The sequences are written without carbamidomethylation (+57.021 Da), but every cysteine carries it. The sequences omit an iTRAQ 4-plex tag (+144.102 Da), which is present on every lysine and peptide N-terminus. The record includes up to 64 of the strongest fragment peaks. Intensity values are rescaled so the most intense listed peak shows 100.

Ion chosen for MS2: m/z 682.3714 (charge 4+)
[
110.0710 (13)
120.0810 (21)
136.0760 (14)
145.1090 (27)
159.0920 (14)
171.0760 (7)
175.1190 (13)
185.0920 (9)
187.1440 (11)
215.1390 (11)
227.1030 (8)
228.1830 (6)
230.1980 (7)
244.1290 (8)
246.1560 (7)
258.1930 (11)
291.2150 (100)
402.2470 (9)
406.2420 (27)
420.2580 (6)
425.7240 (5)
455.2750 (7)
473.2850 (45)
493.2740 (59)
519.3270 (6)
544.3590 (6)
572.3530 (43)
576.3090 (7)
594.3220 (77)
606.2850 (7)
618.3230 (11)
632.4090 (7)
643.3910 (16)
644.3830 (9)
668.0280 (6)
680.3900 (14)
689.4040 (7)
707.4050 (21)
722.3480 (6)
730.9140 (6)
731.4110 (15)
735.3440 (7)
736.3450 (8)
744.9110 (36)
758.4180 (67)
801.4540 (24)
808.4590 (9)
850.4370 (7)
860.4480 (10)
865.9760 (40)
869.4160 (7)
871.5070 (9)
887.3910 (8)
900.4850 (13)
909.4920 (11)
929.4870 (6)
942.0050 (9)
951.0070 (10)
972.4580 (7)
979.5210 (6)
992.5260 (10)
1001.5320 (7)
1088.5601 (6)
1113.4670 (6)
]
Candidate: LSQVADISEKELESTTLTSDK (very strong, 99%)
Molecular formula: C108[13C]9H200N27[15N]3O43; Monoisotopic mass: 2725.4599 Da; Share of listed intensity explained: 71%; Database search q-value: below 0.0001; Protein: Fibrous sheath CABYR-binding protein (Fscb, A1EGX6); Residues: 1019-1039; Precursor neutral mass: 2725.456 Da; Order not shown by the fragments: S2-Q3, S8-K10, S14-T15
Peak labels:
[
110.0710 (13) "n/a"
120.0810 (21) "n/a"
136.0760 (14) "n/a"
145.1090 (27) "cleaved tag"
159.0920 (14) "n/a"
171.0760 (7) "n/a"
175.1190 (13) "n/a"
185.0920 (9) "n/a"
187.1440 (11) "internal TL-CO"
215.1390 (11) "internal TL"
227.1030 (8) "n/a"
228.1830 (6) "n/a"
230.1980 (7) "a1"
244.1290 (8) "n/a"
246.1560 (7) "n/a"
258.1930 (11) "b1"
291.2150 (100) "y1"
402.2470 (9) "internal EK"
406.2420 (27) "y2"
420.2580 (6) "n/a"
425.7240 (5) "n/a"
455.2750 (7) "b3-H2O"
473.2850 (45) "b3"
493.2740 (59) "y3"
519.3270 (6) "n/a"
544.3590 (6) "a4"
572.3530 (43) "b4"
576.3090 (7) "y4-H2O"
594.3220 (77) "y4"
606.2850 (7) "n/a"
618.3230 (11) "internal SEKE"
632.4090 (7) "n/a"
643.3910 (16) "b5"
644.3830 (9) "n/a"
668.0280 (6) "n/a"
680.3900 (14) "b10++"
689.4040 (7) "n/a"
707.4050 (21) "y5"
722.3480 (6) "n/a"
730.9140 (6) "n/a"
731.4110 (15) "n/a"
735.3440 (7) "n/a"
736.3450 (8) "n/a"
744.9110 (36) "b11++"
758.4180 (67) "b6"
801.4540 (24) "b12++"
808.4590 (9) "y6"
850.4370 (7) "n/a"
860.4480 (10) "n/a"
865.9760 (40) "b13++"
869.4160 (7) "n/a"
871.5070 (9) "b7"
887.3910 (8) "n/a"
900.4850 (13) "b14-H2O++"
909.4920 (11) "parent+++"
929.4870 (6) "n/a"
942.0050 (9) "n/a"
951.0070 (10) "b15-H2O++"
972.4580 (7) "n/a"
979.5210 (6) "n/a"
992.5260 (10) "n/a"
1001.5320 (7) "b16-H2O++"
1088.5601 (6) "n/a"
1113.4670 (6) "n/a"
]

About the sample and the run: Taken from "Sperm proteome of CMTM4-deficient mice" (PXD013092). Derived from Mus musculus. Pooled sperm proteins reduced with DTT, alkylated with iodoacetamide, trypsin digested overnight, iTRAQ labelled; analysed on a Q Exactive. Sample details: material: sperm; itraq mix: Cmtm4 knockout and wild type. Digestion: trypsin. The mass spectrometer used for acquisition was Q Exactive.